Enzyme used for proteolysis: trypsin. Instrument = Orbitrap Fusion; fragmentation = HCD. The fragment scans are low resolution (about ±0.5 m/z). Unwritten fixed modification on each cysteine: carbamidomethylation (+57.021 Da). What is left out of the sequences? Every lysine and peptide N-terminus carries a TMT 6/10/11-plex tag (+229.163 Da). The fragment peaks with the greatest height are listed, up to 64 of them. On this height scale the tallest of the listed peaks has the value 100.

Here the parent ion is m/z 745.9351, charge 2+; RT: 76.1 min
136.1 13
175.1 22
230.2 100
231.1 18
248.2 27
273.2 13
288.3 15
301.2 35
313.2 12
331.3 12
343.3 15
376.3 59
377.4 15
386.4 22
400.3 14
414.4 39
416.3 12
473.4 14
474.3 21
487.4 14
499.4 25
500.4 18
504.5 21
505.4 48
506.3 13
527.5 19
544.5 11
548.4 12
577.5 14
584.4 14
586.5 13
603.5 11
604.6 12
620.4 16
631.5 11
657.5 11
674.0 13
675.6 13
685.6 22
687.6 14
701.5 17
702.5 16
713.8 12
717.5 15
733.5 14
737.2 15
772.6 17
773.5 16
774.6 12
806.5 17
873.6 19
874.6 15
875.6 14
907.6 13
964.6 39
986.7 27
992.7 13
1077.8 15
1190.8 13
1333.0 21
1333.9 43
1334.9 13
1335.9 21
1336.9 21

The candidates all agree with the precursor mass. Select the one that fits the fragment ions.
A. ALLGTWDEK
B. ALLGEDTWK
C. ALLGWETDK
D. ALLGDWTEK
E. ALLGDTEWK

A, peptide ALLGTWDEK. Matched b and y ions stand at 14 for A, 10 for B, 9 for C, 11 for D and 9 for E.

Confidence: confident, 99%
Annotation:
301.2  b1
376.3  y1
377.4  y1 isotope
386.4  a2
414.4  b2
487.4  y2-H2O
499.4  a3
505.4  y2
506.3  y2 isotope
527.5  b3
584.4  b4
603.5  y3-NH3
620.4  y3
685.6  b5
737.2  prec-H2O++
806.5  y4
907.6  y5
964.6  y6
986.7  b7
1077.8  y7
1190.8  y8